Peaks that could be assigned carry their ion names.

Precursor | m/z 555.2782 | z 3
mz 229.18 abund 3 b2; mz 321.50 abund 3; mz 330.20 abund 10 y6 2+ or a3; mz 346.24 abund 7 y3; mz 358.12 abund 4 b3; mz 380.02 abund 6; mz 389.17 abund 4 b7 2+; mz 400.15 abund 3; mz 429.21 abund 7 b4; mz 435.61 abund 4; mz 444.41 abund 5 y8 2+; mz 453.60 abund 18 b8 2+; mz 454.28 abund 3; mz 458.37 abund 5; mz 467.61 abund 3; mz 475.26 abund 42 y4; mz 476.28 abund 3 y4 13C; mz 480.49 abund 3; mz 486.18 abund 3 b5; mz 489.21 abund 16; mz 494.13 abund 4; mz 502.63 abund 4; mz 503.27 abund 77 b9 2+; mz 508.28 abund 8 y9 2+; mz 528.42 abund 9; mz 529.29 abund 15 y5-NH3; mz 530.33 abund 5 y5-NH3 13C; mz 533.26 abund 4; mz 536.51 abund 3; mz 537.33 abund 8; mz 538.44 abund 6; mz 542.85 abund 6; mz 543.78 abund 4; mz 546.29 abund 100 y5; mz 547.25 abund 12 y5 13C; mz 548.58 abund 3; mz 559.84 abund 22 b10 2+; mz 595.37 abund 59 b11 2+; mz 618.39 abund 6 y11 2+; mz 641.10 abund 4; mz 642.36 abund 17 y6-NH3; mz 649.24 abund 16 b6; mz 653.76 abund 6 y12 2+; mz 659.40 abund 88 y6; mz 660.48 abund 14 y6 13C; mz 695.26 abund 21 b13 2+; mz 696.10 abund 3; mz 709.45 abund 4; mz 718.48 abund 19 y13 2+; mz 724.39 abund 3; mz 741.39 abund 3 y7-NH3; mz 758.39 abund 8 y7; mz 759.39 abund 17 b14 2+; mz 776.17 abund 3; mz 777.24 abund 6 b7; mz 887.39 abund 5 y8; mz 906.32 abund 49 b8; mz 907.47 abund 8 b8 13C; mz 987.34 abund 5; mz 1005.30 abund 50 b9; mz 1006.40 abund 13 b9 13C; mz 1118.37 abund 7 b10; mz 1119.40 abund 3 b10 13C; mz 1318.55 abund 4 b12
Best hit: LDEAGYQEVLAEAQK, 99%
Modifications: none; Mass error: +1.6 ppm; Matched intensity: 87%; Backbone bonds with an ion: 13 of 14; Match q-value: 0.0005; Protein match: Putative aldouronate transport system substrate-binding protein (SAMN02745229_03502, A0A1M6DBY3); Protein positions: 505-519; Protein's organism: Butyrivibrio fibrisolvens; Measured neutral mass: 1662.813 Da; Order not shown by the fragments: L1-D2

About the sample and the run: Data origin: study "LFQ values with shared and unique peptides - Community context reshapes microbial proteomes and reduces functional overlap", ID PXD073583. Conditions of this sample: medium: YCFA medium. Proteins were proteolysed with trypsin. Fragmented by CID. Fragment m/z values are accurate only to about 0.5.